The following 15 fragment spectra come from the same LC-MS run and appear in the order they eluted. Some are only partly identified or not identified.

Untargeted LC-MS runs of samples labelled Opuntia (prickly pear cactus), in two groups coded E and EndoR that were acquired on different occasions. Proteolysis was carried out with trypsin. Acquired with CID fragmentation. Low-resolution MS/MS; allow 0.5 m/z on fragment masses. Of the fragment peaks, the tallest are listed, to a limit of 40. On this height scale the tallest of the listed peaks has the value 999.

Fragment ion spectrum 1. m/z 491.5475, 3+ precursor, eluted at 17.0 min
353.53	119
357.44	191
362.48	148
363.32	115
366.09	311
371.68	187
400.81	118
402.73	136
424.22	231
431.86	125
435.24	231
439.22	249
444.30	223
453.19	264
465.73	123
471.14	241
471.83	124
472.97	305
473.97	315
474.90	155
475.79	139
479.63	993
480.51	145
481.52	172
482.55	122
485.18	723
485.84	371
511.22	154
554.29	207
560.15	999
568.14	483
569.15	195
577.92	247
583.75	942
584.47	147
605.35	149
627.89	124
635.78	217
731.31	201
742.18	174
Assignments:
* 568.14 = y6
* 485.84 = precursor-18(3+)
* 473.97 = y9(2+)
* 366.09 = y7(2+)
* 453.19 = b8(2+)
* 424.22 = y4
* 731.31 = y7
* 569.15 = y6 M+1
* 371.68 = b7(2+)
* 742.18 = b7
* 511.22 = y5
Peptide call: TTEHGSEYGSGYGK (prob. 90%)
Modifications: none
Calculated monoisotopic mass: 1471.6216 Da
Observed mass: 1471.621 Da

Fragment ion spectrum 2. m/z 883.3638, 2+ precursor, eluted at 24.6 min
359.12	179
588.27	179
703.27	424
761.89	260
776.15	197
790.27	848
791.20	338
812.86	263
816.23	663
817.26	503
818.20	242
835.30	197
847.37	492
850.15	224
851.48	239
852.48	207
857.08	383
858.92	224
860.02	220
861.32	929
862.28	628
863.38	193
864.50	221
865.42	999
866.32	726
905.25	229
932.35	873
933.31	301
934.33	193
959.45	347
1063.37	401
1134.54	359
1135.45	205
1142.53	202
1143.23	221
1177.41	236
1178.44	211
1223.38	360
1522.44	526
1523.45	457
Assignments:
* 861.32 = y9
* 932.35 = y10
* 790.27 = y8
* 816.23 = b7-18
* 862.28 = y9 M+1
* 1522.44 = b15 or y15
* 703.27 = y7
* 1063.37 = y11
* 791.20 = y8 M+1
* 933.31 = y10 M+1
* 761.89 = y15(2+)
* 1177.41 = y12
* 905.25 = b8
* 588.27 = y6
* 359.12 = y3
Peptide call: ENSEENMAASDSAADPK (prob. 99%)
Modifications: none
Calculated monoisotopic mass: 1764.7108 Da
Observed mass: 1764.713 Da

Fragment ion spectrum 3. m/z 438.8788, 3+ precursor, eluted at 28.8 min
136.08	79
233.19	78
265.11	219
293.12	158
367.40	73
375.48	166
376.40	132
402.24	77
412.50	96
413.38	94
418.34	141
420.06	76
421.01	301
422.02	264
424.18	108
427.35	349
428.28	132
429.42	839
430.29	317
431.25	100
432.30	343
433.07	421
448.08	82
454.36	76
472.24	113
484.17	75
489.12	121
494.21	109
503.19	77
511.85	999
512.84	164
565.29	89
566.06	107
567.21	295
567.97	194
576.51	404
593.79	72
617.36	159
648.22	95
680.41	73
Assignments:
* 511.85 = y9(2+)
* 433.07 = precursor-18(3+)
* 576.51 = y10(2+)
* 265.11 = a2
* 293.12 = b2
* 494.21 = y4
* 565.29 = y5
* 402.24 = b7-18(2+)
* 454.36 = y8(2+)
* 680.41 = y6
Peptide call: YEDKVDAFAEK (prob. 99%)
Modifications: none
Calculated monoisotopic mass: 1313.6139 Da
Observed mass: 1313.615 Da

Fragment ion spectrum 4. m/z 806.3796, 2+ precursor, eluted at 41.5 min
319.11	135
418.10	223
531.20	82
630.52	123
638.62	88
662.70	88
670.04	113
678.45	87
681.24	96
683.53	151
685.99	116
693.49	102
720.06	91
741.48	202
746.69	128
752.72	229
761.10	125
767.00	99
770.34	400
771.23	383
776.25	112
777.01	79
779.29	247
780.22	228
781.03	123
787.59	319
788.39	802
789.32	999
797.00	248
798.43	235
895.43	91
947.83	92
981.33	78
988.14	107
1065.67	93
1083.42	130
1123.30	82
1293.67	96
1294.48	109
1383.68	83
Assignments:
* 779.29 = y7
* 418.10 = y4
* 319.11 = y3
* 1293.67 = b12
* 678.45 = y6
* 1383.68 = y13
* 531.20 = y5
* 981.33 = y9
Peptide call: VEDGETSDTFIVSGR (prob. 99%)
Modifications: none
Calculated monoisotopic mass: 1610.7424 Da
Observed mass: 1610.745 Da

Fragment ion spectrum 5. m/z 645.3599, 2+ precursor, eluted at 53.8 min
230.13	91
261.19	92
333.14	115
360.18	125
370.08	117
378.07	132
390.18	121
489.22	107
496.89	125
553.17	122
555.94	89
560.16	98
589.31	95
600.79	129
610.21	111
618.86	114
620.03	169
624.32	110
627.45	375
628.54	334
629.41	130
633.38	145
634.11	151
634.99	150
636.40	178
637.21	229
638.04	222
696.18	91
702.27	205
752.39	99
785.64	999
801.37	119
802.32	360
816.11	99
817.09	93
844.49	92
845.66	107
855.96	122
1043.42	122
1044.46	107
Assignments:
* 702.27 = y6 or b6
* 636.40 = precursor-18(2+)
* 360.18 = y3
* 1043.42 = y9
* 801.37 = y7
* 489.22 = b4
* 261.19 = y2
Peptide call: FVELVNEVVNK (prob. 90%)
Modifications: none
Calculated monoisotopic mass: 1288.7027 Da
Observed mass: 1288.705 Da

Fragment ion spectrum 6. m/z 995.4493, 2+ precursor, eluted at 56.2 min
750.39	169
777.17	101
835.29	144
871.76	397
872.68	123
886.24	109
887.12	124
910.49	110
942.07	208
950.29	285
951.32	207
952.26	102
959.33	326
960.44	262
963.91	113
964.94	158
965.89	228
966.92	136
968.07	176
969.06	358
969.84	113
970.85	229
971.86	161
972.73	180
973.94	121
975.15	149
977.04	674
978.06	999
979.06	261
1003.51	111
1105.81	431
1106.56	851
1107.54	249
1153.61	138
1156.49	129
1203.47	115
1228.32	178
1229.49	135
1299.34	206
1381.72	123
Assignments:
* 950.29 = y8
* 951.32 = y8 M+1
* 1299.34 = y11
* 1228.32 = y10
* 835.29 = y7
* 1229.49 = y10 M+1
* 910.49 = y16(2+)
Peptide call: VAYATNAADYDSAMEELR (prob. 90%)
Modifications: none
Calculated monoisotopic mass: 1988.8786 Da
Observed mass: 1988.884 Da

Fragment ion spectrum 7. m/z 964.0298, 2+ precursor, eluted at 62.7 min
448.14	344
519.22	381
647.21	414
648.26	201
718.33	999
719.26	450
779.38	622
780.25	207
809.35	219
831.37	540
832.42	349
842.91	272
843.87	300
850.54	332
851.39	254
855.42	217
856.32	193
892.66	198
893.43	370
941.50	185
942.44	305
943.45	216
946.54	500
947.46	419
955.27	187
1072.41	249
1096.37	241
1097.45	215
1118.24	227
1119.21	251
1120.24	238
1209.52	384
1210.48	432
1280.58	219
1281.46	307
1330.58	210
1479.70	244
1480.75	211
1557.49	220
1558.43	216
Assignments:
* 718.33 = y7
* 831.37 = y8
* 719.26 = y7 M+1
* 647.21 = y6
* 1209.52 = b10
* 519.22 = y5
* 832.42 = y8 M+1
* 448.14 = y4
* 850.54 = y15(2+)
* 942.44 = y9-17
* 1072.41 = y10
* 1479.70 = b13
* 1096.37 = b9
* 1280.58 = b11
* 855.42 = b7
* 943.45 = y9-17 M+1
* 1480.75 = b13 M+1
* 648.26 = y6 M+1
* 941.50 = y9-18
Peptide call: VQQLEQELQIAQATVTK (prob. 90%)
Modifications: none
Calculated monoisotopic mass: 1926.0422 Da
Observed mass: 1926.045 Da

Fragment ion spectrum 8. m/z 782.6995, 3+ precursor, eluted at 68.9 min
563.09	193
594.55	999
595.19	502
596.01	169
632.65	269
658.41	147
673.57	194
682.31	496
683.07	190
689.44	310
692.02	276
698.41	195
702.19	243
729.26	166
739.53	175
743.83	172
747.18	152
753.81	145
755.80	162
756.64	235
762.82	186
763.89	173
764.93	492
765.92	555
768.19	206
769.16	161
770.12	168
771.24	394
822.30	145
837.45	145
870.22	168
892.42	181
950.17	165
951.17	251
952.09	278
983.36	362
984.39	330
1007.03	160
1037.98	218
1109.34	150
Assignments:
* 682.31 = y11(2+)
* 983.36 = b8
* 689.44 = b12-18(2+)
* 951.17 = y7
* 698.41 = b12(2+)
* 563.09 = y4
* 762.82 = b13(2+)
* 892.42 = b15(2+)
* 870.22 = b7
* 950.17 = b16(2+)
* 822.30 = y6
Peptide call: NNHDIFEIPTTIEC[+57.0215]VDIC[+57.0215]R (prob. 90%)
Modifications: carbamidomethylation on C14 and carbamidomethylation on C18
Calculated monoisotopic mass: 2345.0780 Da
Observed mass: 2345.077 Da

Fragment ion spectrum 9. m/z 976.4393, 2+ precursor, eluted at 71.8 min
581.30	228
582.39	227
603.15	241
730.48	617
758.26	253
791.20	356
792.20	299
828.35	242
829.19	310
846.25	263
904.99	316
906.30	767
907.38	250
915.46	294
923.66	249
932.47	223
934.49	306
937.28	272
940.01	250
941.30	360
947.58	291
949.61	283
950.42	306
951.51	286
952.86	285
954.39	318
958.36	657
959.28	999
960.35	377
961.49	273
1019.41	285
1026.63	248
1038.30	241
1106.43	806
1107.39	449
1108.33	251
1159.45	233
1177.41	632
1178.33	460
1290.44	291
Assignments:
* 1106.43 = y10
* 906.30 = y8
* 1177.41 = y11
* 1178.33 = y11 M+1
* 1107.39 = y10 M+1
* 791.20 = y7
* 829.19 = b8-17
* 1290.44 = y12
* 1019.41 = y9
* 846.25 = b8
* 758.26 = b7-17
* 907.38 = y8 M+1
* 828.35 = b8-18
* 603.15 = y5
* 1159.45 = y11-18
Peptide call: SEMENALASLDGMELEGR (prob. 90%)
Modifications: none
Calculated monoisotopic mass: 1950.8663 Da
Observed mass: 1950.864 Da

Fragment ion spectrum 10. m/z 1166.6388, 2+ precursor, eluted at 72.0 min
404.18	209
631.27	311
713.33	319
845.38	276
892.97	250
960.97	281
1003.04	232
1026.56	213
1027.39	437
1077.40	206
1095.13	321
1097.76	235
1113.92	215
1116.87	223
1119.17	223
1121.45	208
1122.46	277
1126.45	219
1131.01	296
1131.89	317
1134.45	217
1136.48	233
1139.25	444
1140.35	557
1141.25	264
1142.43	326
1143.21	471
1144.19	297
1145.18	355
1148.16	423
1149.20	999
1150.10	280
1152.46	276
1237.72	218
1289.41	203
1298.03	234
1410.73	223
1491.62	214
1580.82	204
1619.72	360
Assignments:
* 1619.72 = b15
* 713.33 = y7
* 1136.48 = a11
* 1410.73 = y13
* 1491.62 = b14
* 1580.82 = y15
Peptide call: TLTAVHEGILEDLVQPAEIVGK (prob. 60%)
Observed mass: 2331.263 Da

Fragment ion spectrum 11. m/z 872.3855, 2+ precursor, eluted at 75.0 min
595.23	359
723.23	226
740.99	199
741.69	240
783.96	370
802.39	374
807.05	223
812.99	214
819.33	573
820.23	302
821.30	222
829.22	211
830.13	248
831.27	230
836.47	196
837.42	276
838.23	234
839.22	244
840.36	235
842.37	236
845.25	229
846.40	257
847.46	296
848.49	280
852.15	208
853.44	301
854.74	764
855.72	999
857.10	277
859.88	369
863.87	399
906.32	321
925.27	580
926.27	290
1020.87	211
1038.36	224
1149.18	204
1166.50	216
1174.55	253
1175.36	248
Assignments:
* 925.27 = y8
* 819.33 = b6
* 802.39 = b6-17
* 595.23 = y5
* 906.32 = b7
* 820.23 = b6 M+1
* 926.27 = y8 M+1
* 723.23 = y6
* 1038.36 = y9
* 1166.50 = y10
Peptide call: DFWEQLSDQSFDAR (prob. 99%)
Modifications: none
Calculated monoisotopic mass: 1742.7536 Da
Observed mass: 1742.756 Da

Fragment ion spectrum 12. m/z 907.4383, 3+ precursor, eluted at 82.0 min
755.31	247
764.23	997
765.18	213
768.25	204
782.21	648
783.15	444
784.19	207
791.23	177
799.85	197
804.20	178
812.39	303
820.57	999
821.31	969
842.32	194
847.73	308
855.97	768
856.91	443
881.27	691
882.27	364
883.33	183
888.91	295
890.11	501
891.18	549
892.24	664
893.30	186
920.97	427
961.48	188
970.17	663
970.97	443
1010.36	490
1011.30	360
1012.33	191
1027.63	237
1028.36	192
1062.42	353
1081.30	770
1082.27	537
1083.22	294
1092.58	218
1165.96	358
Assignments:
* 820.57 = b14(2+)
* 1081.30 = y9
* 855.97 = b15(2+)
* 881.27 = y7
* 970.17 = b17(2+)
* 782.21 = y6
* 1082.27 = y9 M+1
* 1010.36 = y8
* 882.27 = y7 M+1
* 1011.30 = y8 M+1
* 1165.96 = b20(2+)
* 1027.63 = b18(2+)
Peptide call: AIEDAIEWLDKNQLAEVDEFEDK (prob. 90%)
Modifications: none
Calculated monoisotopic mass: 2719.2865 Da
Observed mass: 2719.293 Da

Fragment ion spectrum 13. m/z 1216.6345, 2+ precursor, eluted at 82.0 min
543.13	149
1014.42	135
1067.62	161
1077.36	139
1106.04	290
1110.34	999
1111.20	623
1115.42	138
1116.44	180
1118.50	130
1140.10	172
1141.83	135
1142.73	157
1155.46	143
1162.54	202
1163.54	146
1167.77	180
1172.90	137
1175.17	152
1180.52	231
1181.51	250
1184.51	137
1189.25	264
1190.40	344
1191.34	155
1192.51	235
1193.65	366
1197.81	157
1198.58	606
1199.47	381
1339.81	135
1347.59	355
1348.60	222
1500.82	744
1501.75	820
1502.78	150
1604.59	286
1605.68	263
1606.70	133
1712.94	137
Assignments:
* 1501.75 = b16-18
* 1198.58 = b13-18
* 1199.47 = b13-18 M+1
* 1347.59 = y13
* 1604.59 = y16
* 1605.68 = y16 M+1
* 1348.60 = y13 M+1
* 1067.62 = b12-18
* 1502.78 = b16-18 M+1
* 543.13 = y5 or a6
* 1115.42 = y11
* 1014.42 = y10
Peptide call: TALVDAASVGSLMTTTEAAVVEAPK (prob. 60%)
Observed mass: 2431.254 Da

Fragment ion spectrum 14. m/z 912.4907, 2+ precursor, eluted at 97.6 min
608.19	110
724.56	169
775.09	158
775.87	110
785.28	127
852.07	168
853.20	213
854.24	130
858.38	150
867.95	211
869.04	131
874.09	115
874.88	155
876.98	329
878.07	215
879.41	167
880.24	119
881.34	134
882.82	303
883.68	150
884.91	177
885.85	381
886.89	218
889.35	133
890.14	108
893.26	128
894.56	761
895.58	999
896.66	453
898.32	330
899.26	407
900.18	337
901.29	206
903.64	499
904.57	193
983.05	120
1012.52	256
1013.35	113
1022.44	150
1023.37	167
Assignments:
* 903.64 = precursor-18(2+)
* 724.56 = y13(2+)
* 775.09 = y14(2+)
* 1022.44 = y9
* 785.28 = b7-17
* 608.19 = y5
Peptide call: QFTPTQVLGMLFSNLK (prob. 90%)
Modifications: none
Calculated monoisotopic mass: 1822.9651 Da
Observed mass: 1822.967 Da

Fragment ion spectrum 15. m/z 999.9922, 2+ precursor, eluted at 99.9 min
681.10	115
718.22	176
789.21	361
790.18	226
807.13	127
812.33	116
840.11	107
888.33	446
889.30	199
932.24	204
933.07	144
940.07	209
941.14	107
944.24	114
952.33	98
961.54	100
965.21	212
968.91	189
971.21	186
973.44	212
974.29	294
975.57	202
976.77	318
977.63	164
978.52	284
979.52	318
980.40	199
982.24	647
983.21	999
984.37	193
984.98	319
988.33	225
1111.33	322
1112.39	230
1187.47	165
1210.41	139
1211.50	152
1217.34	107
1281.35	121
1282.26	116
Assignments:
* 888.33 = y8
* 789.21 = y7
* 1111.33 = b10
* 1112.39 = b10 M+1
* 790.18 = y7 M+1
* 889.30 = y8 M+1
* 718.22 = y6
* 1187.47 = y11
* 1210.41 = b11
* 1281.35 = b12
* 812.33 = b7
* 1282.26 = b12 M+1
* 681.10 = b6-18
Peptide call: [-17.0265]-QLEESEIDAIVAEIEAEK (prob. 90%)
Modifications: cyclisation to pyroglutamate on the N-terminus
Calculated monoisotopic mass: 1997.9681 Da
Observed mass: 1997.970 Da